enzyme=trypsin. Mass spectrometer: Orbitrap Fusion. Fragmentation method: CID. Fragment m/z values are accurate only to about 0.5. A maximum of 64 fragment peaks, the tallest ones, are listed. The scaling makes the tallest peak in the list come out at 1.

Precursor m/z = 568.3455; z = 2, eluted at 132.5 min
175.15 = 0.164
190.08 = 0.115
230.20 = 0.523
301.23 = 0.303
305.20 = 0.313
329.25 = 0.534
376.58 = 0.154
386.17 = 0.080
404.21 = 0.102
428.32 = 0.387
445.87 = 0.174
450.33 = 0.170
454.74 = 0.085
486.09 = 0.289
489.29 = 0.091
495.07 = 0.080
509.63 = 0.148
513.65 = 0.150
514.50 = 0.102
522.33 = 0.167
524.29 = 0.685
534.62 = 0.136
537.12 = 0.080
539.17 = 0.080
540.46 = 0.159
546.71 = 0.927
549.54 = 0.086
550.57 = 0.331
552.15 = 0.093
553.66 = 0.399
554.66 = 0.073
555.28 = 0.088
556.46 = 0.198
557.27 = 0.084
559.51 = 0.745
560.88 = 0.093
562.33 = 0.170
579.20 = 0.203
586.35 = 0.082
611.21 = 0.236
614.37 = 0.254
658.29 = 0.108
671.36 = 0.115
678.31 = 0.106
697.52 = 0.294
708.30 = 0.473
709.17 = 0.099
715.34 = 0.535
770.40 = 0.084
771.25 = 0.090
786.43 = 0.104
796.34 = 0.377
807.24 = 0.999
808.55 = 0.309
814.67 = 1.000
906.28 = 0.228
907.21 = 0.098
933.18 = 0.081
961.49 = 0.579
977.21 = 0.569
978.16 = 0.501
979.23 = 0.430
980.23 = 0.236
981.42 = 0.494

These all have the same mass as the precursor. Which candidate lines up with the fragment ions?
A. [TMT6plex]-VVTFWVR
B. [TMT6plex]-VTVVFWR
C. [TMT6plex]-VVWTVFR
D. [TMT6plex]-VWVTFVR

Candidate C: [TMT6plex]-VVWTVFR. Matched b and y ions stand at 7 for A, 5 for B, 11 for C and 8 for D.

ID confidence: 0.99
Peak labels:
175.15 y1
522.33 y4
708.30 y5
807.24 y6
329.25 b1
428.32 b2
614.37 b3
715.34 b4
961.49 b6
697.52 b4-H2O
301.23 a1
586.35 a3
404.21 y3-NH3 or y6²⁺
559.51 precursor-H2O²⁺
709.17 y5 M+1